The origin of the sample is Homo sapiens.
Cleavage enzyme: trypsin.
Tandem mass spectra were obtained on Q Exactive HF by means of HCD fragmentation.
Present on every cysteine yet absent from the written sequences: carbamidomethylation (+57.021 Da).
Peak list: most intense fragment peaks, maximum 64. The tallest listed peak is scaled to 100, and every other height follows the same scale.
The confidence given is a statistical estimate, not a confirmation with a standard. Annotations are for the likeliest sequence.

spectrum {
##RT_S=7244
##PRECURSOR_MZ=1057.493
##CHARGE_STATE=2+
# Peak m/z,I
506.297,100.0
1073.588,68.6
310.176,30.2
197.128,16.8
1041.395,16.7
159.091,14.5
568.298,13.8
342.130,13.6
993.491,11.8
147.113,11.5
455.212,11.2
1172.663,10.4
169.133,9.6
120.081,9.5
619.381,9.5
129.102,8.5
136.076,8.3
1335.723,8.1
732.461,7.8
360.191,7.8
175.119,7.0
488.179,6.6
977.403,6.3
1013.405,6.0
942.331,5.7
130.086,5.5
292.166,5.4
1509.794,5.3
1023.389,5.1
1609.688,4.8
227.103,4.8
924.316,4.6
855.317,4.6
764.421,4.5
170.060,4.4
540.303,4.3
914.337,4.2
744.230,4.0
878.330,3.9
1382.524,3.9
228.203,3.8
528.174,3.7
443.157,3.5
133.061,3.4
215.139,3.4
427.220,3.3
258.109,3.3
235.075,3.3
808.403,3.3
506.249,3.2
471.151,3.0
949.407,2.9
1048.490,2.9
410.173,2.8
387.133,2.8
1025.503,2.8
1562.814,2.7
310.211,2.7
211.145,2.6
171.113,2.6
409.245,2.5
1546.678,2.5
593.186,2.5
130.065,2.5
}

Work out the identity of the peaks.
{"y1": 147.113, "y2": 310.176, "y3": 409.245, "y4": 506.297, "y5": 619.381, "y6": 732.461, "y9": 1073.588, "y10": 1172.663, "y11": 1335.723, "b4": 488.179, "b8": 942.331, "b9": 1041.395, "b12": 1382.524, "y1-H2O": 129.102, "y1-NH3": 130.086, "y2-H2O": 292.166, "y14-CH4SO": 1562.814, "b8-CH4SO": 878.330, "b8-H2O": 924.316, "b9-CH4SO": 977.403, "b9-H2O": 1023.389, "a8": 914.337, "a9": 1013.405, "prec-H2O(2+)": 1048.490, "VP-CO internal": 169.133, "VP internal": 197.128, "LP internal": 211.145, "PE internal": 227.103, "SM[Oxidation] internal": 235.075, "LPV internal": 310.211, "PED internal": 342.130, "YVP internal": 360.191, "M[Oxidation]YV internal": 410.173, "PEDL internal": 455.212, "PEDLL internal": 568.298, "immonium Y": 136.076, "immonium W": 159.091}

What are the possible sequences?
1) WDGEGSM[Oxidation]YVPEDLLPVYK (confidence 0.99)

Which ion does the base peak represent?
The identity of the m/z 506.297 peak is y4: the last 4 residues (PVYK), charge 1+.

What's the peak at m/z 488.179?
The ion at m/z 488.179 is b4, corresponding to the first 4 residues (WDGE), charge 1+.

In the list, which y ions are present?
y1, y2, y3, y4, y5, y6, y9, y10 and y11.

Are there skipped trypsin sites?
It has none.